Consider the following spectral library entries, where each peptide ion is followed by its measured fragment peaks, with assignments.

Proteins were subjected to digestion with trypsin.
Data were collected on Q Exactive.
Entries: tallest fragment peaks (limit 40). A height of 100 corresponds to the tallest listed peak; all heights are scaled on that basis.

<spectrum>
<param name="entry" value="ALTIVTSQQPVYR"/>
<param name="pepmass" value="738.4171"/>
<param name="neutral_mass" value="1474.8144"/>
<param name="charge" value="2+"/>
<mz_values>101.072 110.072 120.081 129.103 136.076 145.097 147.113 157.134 173.092 175.119 185.129 187.144 197.129 201.124 215.139 242.149 255.145 268.166 272.165 286.177 314.208 338.180 353.256 367.235 371.267 381.250 385.247 399.260 517.277 534.304 562.323 662.363 720.334 790.421 877.453 891.454 978.501 1077.570 1190.656 1291.707</mz_values>
<intensity_values>8 13 9 9 11 8 9 26 16 25 36 27 11 8 28 8 17 59 7 50 7 8 15 9 6 31 9 10 9 40 7 18 8 16 40 7 100 73 15 11</intensity_values>
<annotation>"imm(Q)" "" "" "" "imm(Y)" "" "" "a_2+" "" "y_1+" "b_2+" "internal LT-CO" "internal PV" "internal VT" "internal LT" "" "" "b_3-H2O+" "" "b_3+" "internal TIV" "y_2+" "" "" "a_4+" "b_4-H2O+" "" "b_4+" "y_4-NH3+" "y_4+" "" "y_5+" "" "y_6+" "y_7+" "" "y_8+" "y_9+" "y_10+" "y_11+"</annotation>
</spectrum>
Estimated confidence: 99%

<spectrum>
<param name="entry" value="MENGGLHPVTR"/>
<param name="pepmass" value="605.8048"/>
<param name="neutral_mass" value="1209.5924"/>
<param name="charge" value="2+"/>
<mz_values>101.071 104.053 110.072 129.103 130.087 136.076 143.118 147.113 175.119 188.074 207.112 229.093 233.095 234.145 240.097 249.160 261.090 276.168 305.177 354.139 418.739 455.260 467.249 472.289 475.762 525.216 531.285 531.769 540.286 540.780 588.283 609.347 711.323 722.432 725.340 739.320 779.453 836.478 950.521 1079.552</mz_values>
<intensity_values>9 24 39 31 9 32 7 13 35 15 5 8 28 10 7 7 19 8 10 6 7 6 8 100 18 6 7 6 8 6 6 38 8 8 7 10 11 21 42 8</intensity_values>
<annotation>"" "imm(M)" "imm(H)" "" "" "" "" "" "y_1+" "" "" "internal NGG" "a_2+" "" "" "" "b_2+" "y_2+" "y_5++" "" "y_8++" "y_4-NH3+" "y_9-NH3++" "y_4+" "y_9++" "" "y_10-H2O++" "y_10-NH3++" "y_10++" "" "" "y_5+" "a_7+" "y_6+" "" "b_7+" "y_7+" "y_8+" "y_9+" "y_10+"</annotation>
</spectrum>
Estimated confidence: 99%

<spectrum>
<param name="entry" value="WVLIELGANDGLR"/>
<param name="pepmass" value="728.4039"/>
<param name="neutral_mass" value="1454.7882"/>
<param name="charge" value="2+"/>
<mz_values>101.072 102.056 104.053 110.072 120.081 129.102 130.066 130.086 136.076 143.118 147.113 159.092 171.113 173.093 175.119 177.102 183.149 185.129 186.128 199.181 201.087 205.098 227.175 235.107 239.114 241.134 258.161 263.103 286.156 288.204 334.141 345.225 357.252 394.143 399.240 702.352 815.438 944.481 1057.568 1170.651</mz_values>
<intensity_values>14 20 32 56 96 32 24 20 49 16 24 43 19 16 42 48 16 19 15 25 16 27 20 24 16 32 100 89 83 15 16 46 18 36 27 57 44 59 55 68</intensity_values>
<annotation>"" "imm(E)" "" "" "" "" "" "" "" "internal LG-CO" "" "imm(W)" "internal LG" "" "y_1+" "" "" "" "" "internal LI-CO" "" "" "internal LI" "" "" "" "a_2+" "" "b_2+" "y_2+" "" "y_3+" "" "" "b_3+" "y_7+" "y_8+" "y_9+" "y_10+" "y_11+"</annotation>
</spectrum>
Estimated confidence: 99%